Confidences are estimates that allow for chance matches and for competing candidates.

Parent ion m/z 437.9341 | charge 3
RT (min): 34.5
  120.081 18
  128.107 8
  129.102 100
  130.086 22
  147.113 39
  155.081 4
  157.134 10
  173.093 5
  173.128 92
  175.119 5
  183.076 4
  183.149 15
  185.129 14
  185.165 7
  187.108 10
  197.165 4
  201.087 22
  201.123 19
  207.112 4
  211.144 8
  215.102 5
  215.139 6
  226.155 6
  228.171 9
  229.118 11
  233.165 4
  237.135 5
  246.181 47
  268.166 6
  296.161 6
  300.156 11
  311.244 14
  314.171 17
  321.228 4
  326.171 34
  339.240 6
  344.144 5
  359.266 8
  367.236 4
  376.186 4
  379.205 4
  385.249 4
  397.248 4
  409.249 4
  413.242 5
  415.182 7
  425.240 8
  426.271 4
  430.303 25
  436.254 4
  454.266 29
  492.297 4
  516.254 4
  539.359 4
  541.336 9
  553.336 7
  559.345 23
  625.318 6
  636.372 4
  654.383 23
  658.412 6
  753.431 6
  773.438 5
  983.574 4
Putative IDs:
#1 SIKPLDVEAIVK [0.99]
Monoisotopic mass: 1310.7810 Da
Precursor error: -0.4 ppm
Matched intensity: 84%
Cleavages seen: 10 of 11
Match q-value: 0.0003
Interpreted peaks:
129.102 → y1-H2O
173.128 → a2
246.181 → y2
147.113 → y1
326.171 → PLD internal
454.266 → KPLD internal
430.303 → y4
654.383 → b6
559.345 → y5
201.087 → EA internal
130.086 → y1-NH3
201.123 → b2
314.171 → EAI internal
183.149 → PL-CO internal
185.129 → AI internal
229.118 → LD internal
300.156 → VEA internal
157.134 → AI-CO internal
187.108 → DV-CO internal
228.171 → y2-H2O
541.336 → y5-H2O
425.240 → PLDV internal
359.266 → y3
211.144 → PL internal
415.182 → DVEA internal
339.240 → IKP internal
296.161 → EAI-H2O internal
625.318 → PLDVEA internal
658.412 → y6
226.155 → KP internal
173.093 → EA-CO internal
773.438 → y7
413.242 → VEAI internal
344.144 → DVE internal
215.102 → DV internal
183.076 → EA-H2O internal
492.297 → y9²⁺
983.574 → y9
409.249 → b4-NH3
539.359 → b5
636.372 → b6-H2O
426.271 → b4

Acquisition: Sample conditions: organism: Alternaria alternata; material: resting conidia. The proteins underwent trypsin digestion. MS instrument: Q Exactive.